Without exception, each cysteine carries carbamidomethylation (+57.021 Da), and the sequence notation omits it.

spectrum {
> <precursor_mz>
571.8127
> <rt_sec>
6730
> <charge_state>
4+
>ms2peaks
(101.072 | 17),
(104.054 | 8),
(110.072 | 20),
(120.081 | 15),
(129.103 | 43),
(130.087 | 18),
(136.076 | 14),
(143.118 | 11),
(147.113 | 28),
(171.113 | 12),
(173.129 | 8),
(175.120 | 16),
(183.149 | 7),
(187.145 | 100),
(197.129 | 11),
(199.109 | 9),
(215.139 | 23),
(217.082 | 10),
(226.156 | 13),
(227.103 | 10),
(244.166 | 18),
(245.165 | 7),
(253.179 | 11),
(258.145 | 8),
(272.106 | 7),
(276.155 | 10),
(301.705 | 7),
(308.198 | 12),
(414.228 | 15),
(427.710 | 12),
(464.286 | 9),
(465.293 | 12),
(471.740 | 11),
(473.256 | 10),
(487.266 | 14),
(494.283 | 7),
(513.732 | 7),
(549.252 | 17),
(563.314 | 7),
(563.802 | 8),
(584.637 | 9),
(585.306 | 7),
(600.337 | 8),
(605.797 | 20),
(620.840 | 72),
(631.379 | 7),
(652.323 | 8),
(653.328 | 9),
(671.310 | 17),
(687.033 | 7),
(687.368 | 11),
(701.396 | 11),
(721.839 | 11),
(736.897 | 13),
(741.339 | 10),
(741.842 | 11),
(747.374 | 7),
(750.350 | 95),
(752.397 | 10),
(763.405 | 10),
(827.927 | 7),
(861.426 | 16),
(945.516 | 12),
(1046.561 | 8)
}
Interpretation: PKPPLPEGEVPPPRPPPPEEK [0.90]
Modified residues: none | Calculated monoisotopic mass: 2283.2263 Da | Explained intensity: 29% | Protein: Vinculin (VCL, P18206) | Location: 861-881 | Protein's organism: Homo sapiens | Observed mass: 2283.222 Da | Order taken from the database: P1-K2, P3-L5, G8-E9, P13-E19
Matched peaks:
ion	m/z
y1	147.11
y2	276.16
y9	1046.56
y11^2	620.84
y11^3	414.23
y14^2	763.41
y15^2	827.93
y16^3	584.64
y19^3	687.03
b2	226.16
b9^2	473.26
y1-H2O	129.10
y1-NH3	130.09
y2-H2O	258.15
y10-NH3^2	563.80
int. PPL	308.20
y19^3 isotope	687.37

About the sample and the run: The sample was prepared from Homo sapiens. MS2 fragmentation method: HCD.